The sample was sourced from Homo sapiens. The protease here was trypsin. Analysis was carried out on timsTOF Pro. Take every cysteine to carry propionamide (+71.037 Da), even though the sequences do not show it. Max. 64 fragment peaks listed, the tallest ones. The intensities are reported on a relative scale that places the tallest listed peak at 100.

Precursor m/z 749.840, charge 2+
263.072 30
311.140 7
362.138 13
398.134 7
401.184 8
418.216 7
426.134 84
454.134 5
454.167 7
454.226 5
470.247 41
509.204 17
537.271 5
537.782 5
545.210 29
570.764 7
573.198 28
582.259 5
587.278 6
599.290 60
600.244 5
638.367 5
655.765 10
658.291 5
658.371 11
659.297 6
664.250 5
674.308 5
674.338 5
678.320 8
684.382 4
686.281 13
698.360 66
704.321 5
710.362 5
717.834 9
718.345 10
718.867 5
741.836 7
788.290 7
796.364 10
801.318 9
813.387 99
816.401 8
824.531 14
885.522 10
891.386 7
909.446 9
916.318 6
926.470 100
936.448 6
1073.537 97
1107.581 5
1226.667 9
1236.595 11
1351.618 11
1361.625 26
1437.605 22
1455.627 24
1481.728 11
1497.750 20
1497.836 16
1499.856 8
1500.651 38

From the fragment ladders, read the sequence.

At charge 2+, a precursor m/z of 749.840 gives a neutral mass of 1497.665 Da.

y ladder as read from the C-terminus, with water plus a proton (19.018) as the base:
y? 470.247: +451.229 = an unassigned stretch
y? 599.290: +129.043 = E
y? 698.360: +99.070 = V
y? 813.387: +115.027 = D
y? 926.470: +113.083 = L/I
y? 1073.537: +147.067 = F
y? 1236.595: +163.058 = Y
y? 1351.618: +115.023 = D
Step from the last y ion to MH+: 147.05 = M(+15.99)

Reading the b ions from the N-terminus, with a proton (1.007) as the start:
b2 263.072: +262.065 = a gap consistent with D + M(+15.99), or M + M
b3 426.134: +163.062 = Y
b4 573.198: +147.064 = F
b5 686.281: +113.083 = L/I
b6 801.318: +115.037 = D

Reading, N- to C-terminus: M[Oxidation]DYFLDVE[gap 451.229] (unresolved stretches are given as masses). Mass does not tell L from I, so L stands for either.

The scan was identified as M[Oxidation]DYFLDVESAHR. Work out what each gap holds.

Gap 451.229 -> SAHR (451.229)
Calculated mass 1497.656 Da; observed 1497.665 Da.

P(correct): 99%
Annotated peaks: {"y4": 470.247, "y5": 599.290, "y6": 698.360, "y7": 813.387, "y8": 926.470, "y9": 1073.537, "y9++": 537.271, "y10": 1236.595, "y11": 1351.618, "b2": 263.072, "b3": 426.134, "b4": 573.198, "b5": 686.281, "b6": 801.318, "y5-NH3": 582.259, "y7-NH3": 796.364, "y8-NH3": 909.446, "b4-CH4SO": 509.204, "a3": 398.134, "a4": 545.210, "a5": 658.291, "prec-CH4SO++": 717.834, "internal YF": 311.140}